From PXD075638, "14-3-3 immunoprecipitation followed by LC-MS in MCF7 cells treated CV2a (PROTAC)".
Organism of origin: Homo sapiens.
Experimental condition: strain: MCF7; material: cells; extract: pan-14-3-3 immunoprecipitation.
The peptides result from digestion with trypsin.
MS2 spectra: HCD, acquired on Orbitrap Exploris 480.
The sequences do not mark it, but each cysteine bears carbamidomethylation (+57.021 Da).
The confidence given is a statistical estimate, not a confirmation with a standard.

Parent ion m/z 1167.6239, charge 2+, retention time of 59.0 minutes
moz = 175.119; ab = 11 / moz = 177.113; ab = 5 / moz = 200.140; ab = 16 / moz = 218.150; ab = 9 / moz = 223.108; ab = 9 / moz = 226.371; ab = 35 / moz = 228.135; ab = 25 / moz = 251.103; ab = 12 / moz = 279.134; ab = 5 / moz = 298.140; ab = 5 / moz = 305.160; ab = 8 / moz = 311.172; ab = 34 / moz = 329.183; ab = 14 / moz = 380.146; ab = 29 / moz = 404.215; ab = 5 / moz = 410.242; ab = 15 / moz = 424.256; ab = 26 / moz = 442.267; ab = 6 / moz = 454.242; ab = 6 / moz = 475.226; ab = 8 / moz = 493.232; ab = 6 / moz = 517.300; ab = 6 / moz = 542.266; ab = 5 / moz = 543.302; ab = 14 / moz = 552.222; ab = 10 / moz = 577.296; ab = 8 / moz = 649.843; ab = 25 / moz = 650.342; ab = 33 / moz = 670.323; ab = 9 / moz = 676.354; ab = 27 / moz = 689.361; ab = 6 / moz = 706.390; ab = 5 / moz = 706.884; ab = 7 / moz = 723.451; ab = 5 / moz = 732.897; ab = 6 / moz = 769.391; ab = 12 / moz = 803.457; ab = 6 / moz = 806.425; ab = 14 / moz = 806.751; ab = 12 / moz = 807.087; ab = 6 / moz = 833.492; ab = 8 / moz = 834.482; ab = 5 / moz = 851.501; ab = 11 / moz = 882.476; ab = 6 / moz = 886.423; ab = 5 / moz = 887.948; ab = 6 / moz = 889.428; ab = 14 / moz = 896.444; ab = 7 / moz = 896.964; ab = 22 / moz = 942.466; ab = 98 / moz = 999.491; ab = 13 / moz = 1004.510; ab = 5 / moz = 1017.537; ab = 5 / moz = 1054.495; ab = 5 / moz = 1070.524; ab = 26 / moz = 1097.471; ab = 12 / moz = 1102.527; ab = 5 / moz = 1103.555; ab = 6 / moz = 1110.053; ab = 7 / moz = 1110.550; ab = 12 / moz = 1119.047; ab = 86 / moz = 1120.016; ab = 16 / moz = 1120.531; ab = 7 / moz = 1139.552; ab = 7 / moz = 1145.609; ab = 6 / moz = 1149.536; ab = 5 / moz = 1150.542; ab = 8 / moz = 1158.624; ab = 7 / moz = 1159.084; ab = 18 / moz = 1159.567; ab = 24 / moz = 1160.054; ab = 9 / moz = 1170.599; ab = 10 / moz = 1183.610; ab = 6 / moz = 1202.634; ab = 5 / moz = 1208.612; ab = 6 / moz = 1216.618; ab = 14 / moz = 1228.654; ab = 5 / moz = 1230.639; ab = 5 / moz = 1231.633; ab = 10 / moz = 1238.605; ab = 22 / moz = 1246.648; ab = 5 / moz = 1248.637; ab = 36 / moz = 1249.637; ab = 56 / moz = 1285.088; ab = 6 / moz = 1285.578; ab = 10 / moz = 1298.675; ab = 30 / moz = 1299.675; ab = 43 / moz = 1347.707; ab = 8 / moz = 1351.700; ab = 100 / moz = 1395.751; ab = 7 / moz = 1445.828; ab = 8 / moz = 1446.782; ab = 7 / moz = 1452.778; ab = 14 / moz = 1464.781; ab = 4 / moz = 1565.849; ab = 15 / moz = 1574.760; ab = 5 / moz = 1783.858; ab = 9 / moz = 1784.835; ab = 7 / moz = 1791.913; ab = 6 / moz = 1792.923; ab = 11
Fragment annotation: 218.15 -> y2 | 889.43 -> y9 | 1170.60 -> y12 | 1395.75 -> y14 | 1452.78 -> y15 | 1565.85 -> y16 | 298.14 -> b3 | 542.27 -> b5 | 670.32 -> b6 | 769.39 -> b7 | 882.48 -> b8 | 1445.83 -> b14 | 200.14 -> y2-H2O | 577.30 -> y12-NH3(2+) | 1158.62 -> precursor-H2O(2+)
Sequences that fit:
#1 PEAMLQVLGPKPALPAGTEDTAK (confidence 90%)
Mods: none
Formula: C103H172N26O33S
Calculated monoisotopic mass: 2333.2301 Da
Cleavages seen: 9 of 22
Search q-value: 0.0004
Protein's organism: Homo sapiens